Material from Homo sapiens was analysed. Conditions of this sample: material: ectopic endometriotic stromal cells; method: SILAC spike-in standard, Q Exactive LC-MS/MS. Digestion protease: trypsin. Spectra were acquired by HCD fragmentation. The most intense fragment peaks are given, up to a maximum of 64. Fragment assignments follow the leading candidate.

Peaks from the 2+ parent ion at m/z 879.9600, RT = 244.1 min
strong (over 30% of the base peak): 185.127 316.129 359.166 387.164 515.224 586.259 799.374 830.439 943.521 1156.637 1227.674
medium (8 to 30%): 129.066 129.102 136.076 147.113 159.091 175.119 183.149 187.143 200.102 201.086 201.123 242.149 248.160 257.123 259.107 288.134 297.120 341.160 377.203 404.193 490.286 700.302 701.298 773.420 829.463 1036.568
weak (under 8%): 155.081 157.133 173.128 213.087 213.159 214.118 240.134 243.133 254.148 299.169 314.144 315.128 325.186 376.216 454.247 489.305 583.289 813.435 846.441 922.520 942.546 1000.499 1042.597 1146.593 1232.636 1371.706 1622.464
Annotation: 147.11 (y1) | 248.16 (y2) | 377.20 (y3) | 490.29 (y4) | 773.42 (y6) | 830.44 (y7) | 943.52 (y8) | 1042.60 (y9) | 1156.64 (y10) | 1227.67 (y11) | 404.19 (b4) | 129.10 (y1-H2O) | 259.11 (b2-NH3) | 316.13 (b3-NH3) | 387.16 (b4-NH3) | 515.22 (b5-NH3) | 586.26 (b6-NH3) | 700.30 (b7-NH3) | 799.37 (b8-NH3) | 129.07 (GA internal) | 155.08 (GP internal) | 200.10 (AQ internal) | 213.16 (VI internal) | 214.12 (NV internal) | 243.13 (IQ[+0.9840] internal) | 257.12 (GAQ internal) | 314.14 (QAN internal) | 341.16 (GPW internal) | 454.25 (IGPW internal) | 159.09 (imm(W))
Proposed sequence: QFGAQANVIGPWIQ[+0.9840]TK
Conf.: near certain, 99%
Alternative assignments: none close
Molecular formula: C81H123N21O23
Precursor mass error: -2.6 ppm
Explained intensity: 70%
Precursor neutral mass: 1757.905 Da